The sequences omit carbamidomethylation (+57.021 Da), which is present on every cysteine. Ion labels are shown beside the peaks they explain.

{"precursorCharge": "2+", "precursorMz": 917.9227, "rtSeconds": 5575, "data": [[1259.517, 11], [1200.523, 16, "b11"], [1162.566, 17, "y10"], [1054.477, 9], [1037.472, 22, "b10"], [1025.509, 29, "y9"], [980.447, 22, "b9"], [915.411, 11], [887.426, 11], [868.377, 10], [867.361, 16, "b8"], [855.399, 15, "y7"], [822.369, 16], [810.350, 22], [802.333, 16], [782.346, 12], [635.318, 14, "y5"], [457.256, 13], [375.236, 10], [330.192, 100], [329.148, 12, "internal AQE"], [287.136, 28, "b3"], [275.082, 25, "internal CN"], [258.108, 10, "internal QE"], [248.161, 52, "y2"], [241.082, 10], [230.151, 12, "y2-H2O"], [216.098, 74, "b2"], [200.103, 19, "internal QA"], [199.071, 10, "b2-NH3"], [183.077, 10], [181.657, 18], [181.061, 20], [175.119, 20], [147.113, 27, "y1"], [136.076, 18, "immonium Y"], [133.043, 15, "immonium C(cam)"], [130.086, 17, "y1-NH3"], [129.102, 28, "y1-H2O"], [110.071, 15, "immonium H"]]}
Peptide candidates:
  SQAQEEHGLGYCNITK | very strong
Modified residues: only the fixed ones
Formula: C76H119N23O28S
Monoisotopic mass: 1833.8316 Da
Error: -0.4 ppm
Intensity explained: 62%
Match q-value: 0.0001
Protein: Probable succinate dehydrogenase [iron-sulfur subunit] (Succinic dehydrogenase) (Rv0247c, O53669)
Residues: 191-206
Precursor neutral mass: 1833.831 Da
Residues whose order the peaks leave open: S1-Q2, Q4-E6, C12-I14

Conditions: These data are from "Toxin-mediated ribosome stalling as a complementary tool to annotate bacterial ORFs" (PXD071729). The sample was obtained from Mycobacterium tuberculosis H37Rv. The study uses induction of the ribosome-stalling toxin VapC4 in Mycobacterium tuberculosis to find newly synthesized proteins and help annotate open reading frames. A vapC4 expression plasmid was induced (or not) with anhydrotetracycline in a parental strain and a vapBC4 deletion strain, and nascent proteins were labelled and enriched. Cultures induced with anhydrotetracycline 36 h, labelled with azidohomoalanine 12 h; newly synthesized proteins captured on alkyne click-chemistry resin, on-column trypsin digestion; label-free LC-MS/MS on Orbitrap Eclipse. Peptides were generated by digestion with trypsin. The peptides were measured on Orbitrap Eclipse.